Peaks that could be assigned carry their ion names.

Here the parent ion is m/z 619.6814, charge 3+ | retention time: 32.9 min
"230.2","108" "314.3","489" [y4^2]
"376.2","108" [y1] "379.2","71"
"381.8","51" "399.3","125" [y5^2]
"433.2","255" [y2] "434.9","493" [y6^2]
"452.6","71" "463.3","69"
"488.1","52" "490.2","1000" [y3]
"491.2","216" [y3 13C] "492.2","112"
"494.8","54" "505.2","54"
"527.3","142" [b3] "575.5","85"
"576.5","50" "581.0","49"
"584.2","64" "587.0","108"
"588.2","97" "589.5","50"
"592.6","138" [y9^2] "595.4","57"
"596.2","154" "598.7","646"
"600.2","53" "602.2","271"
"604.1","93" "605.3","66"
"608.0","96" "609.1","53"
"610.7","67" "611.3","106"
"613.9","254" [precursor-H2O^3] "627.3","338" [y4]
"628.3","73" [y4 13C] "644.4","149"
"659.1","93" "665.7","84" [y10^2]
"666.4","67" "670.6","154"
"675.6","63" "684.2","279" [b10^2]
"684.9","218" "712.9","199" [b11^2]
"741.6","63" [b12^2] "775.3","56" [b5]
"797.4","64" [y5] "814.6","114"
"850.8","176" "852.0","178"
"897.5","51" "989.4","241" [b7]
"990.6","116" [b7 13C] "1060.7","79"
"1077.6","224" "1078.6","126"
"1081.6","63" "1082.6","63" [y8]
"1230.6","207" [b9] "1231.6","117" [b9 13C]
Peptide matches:
1. (tmt)-PAEFTVDAK(ac)HGGK(tmt)	confident
PTMs: a TMT 6/10/11-plex tag on the N-terminus, acetylation on K9 and a TMT 6/10/11-plex tag on K13; Formula: C78[13C]8H135N19[15N]2O24; Error: +1.4 ppm; Matched intensity: 53%; Backbone bonds with an ion: 9 of 12

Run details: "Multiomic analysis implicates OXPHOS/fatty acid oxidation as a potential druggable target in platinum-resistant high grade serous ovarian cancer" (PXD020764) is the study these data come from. organism=Homo sapiens. Paired high grade serous ovarian cancer cell lines taken from three patients before and after acquiring platinum resistance were treated with carboplatin (8 and 24 hours) or vehicle, in biological triplicate, and profiled by multiomics to find pathways linked to resistance. These runs are the acetylome of the cell lines, multiplexed as six TMT-10plex groups, each with a pooled bridge channel. Conditions of this sample: material: cells; health: high grade serous ovarian cancer; extract: acetyl-lysine peptide enrichment (acetylome); multiplexed conditions: cell line pairs (platinum-sensitive and resistant), carboplatin 8 h, 24 h or vehicle, plus bridge channel. Proteolysis was carried out with trypsin. The instrument in this experiment was Orbitrap Fusion; ions were fragmented by CID. Low-resolution MS/MS; allow 0.5 m/z on fragment masses.